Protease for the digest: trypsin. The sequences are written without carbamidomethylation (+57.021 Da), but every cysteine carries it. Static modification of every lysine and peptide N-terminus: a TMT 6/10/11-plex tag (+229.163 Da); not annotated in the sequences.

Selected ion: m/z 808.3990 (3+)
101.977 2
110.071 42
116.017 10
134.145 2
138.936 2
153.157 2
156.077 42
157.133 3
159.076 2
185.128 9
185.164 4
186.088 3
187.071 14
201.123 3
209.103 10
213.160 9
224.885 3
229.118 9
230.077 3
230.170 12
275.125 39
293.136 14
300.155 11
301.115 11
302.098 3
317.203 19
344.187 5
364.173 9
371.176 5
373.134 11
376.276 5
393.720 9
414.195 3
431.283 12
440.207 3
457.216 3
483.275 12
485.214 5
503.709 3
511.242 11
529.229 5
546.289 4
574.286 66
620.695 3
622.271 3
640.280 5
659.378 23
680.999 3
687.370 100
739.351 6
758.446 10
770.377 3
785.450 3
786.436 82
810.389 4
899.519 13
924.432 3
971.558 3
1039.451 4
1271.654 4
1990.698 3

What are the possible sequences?
SPCIVLADADLDNAVEFAHH - 99%

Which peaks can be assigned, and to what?
687.37 is b4, 786.44 is b5, 574.29 is b3, 110.07 is immonium H, 156.08 is y1, 275.13 is y2-H2O, 659.38 is a4, 317.20 is b1, 293.14 is y2, 187.07 is internal AD, 899.52 is b6, 230.17 is intact tag, 511.24 is y4, 373.13 is internal ADAD, 300.16 is internal LAD, 301.12 is internal DNA, 758.45 is a5, 209.10 is internal AH, 229.12 is internal DL, 213.16 is internal IV, 185.13 is internal LA, 364.17 is y3, 739.35 is y6, 485.21 is internal EFAH, 640.28 is y5, 371.18 is internal PCI, 1271.65 is b10, 185.16 is internal IV-CO, 1039.45 is y9, 810.39 is y7, 546.29 is a3, 230.08 is internal DN, 622.27 is y5-H2O, 186.09 is internal NA, 924.43 is y8, 302.10 is internal DAD, 201.12 is internal DL-CO, 157.13 is internal LA-CO, 159.08 is internal AD-CO

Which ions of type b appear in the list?
b1, b3, b4, b5, b6 and b10.